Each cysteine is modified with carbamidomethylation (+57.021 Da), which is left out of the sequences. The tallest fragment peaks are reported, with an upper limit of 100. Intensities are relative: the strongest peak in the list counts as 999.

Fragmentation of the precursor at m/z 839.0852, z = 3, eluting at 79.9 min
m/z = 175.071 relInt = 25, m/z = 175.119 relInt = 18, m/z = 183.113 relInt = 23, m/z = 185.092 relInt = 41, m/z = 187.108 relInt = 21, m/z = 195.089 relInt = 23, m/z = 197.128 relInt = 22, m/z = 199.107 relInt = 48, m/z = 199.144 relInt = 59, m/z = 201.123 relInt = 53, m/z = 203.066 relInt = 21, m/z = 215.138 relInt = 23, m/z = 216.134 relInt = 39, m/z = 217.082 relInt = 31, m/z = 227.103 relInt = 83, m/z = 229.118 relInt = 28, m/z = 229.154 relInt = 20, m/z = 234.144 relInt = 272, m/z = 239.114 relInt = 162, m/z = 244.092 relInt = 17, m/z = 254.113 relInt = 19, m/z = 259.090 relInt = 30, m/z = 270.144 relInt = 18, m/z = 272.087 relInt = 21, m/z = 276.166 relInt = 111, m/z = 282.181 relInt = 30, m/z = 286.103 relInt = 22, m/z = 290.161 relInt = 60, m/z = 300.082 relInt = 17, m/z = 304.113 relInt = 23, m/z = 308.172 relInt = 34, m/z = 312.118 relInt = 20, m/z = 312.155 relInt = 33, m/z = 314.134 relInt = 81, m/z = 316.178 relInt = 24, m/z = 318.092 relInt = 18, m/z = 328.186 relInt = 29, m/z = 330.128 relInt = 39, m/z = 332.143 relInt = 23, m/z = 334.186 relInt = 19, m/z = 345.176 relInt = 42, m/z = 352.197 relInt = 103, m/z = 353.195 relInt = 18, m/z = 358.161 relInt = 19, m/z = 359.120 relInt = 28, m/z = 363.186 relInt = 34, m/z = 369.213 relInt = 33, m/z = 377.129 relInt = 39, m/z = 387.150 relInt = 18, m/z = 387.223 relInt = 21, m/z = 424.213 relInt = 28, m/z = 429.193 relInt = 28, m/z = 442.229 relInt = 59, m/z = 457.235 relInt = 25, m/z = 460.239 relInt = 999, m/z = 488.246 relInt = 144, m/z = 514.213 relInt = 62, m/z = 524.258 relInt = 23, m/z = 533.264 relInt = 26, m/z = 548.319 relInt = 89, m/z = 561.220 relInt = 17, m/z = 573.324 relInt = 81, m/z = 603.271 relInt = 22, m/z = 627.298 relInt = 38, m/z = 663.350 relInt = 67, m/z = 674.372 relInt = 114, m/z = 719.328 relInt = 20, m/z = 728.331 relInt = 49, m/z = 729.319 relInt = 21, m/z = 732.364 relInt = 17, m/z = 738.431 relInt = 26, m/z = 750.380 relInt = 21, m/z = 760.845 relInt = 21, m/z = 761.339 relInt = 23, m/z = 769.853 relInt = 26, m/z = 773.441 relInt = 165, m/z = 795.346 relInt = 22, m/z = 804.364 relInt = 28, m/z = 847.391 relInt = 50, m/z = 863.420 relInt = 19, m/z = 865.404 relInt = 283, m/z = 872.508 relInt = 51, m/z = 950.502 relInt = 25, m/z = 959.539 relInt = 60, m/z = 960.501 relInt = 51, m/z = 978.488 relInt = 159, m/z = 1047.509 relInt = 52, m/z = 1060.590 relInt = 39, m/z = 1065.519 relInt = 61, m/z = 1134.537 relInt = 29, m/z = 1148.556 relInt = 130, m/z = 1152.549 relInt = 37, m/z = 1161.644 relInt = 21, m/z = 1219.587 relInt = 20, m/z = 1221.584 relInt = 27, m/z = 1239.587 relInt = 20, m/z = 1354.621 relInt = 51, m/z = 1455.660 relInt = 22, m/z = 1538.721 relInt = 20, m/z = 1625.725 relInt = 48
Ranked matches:
* HTLPVDSDISSSDTTSVVTIPESK (0.99)
Mods: none; Chemical formula: C106H175N27O43; Mass error: +0.0 ppm; Matched intensity: 76%; Backbone bonds with an ion: 20 of 23; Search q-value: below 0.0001; Protein: Titin isoform X1 (ttn.1, A0AC58GHJ4); Location: 10138-10161; Measured neutral mass: 2514.234 Da
Assignments: y4 (460.239) | b8 (865.404) | y2 (234.144) | y7 (773.441) | b2 (239.114) | b9 (978.488) | y6 (674.372) | b3 (352.197) | b5 (548.319) | internal-PE (227.103) | internal-PES (314.134) | y5 (573.324) | b6 (663.350) | internal-PVDSD (514.213) | b10 (1065.519) | y9 (959.539) | internal-VV (199.144) | y4-H2O (442.229) | internal-IS (201.123) | b10-H2O (1047.509) | b13 (1354.621) | y8 (872.508) | b8-H2O (847.391) | b14++ (728.331) | internal-PE-CO (199.107) | b16-H2O (1625.725) | y3-H2O (345.176) | y2-H2O (216.134) | y10 (1060.590) | internal-SSSD (377.129) | internal-PVDSDI (627.298) | b11 (1152.549) | y3 (363.186) | internal-PVD (312.155) | internal-DT (217.082) | b11-H2O (1134.537) | internal-DI (229.118) | b12-H2O (1221.584) | b10++ (533.264) | b15-H2O++ (769.853) | internal-SS (175.071) | internal-SDT (304.113) | internal-IS-H2O (183.113) | b10-H2O++ (524.258) | internal-TL (215.138) | b14 (1455.660) | internal-SDT-H2O (286.103) | internal-PV (197.128) | b7 (750.380) | internal-SV (187.108) | y11 (1161.644) | internal-DS (203.066) | y7++ (387.223) | b12 (1239.587) | b14-H2O++ (719.328) | b3-H2O (334.186) | internal-DSD (318.092) | internal-DSD-H2O (300.082) | b7-H2O (732.364)

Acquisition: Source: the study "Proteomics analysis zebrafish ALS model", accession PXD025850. Sample: Danio rerio. Sample details: material: whole larvae; time: 6 days post fertilization. For digestion, trypsin was used. Instrument of acquisition: Q Exactive.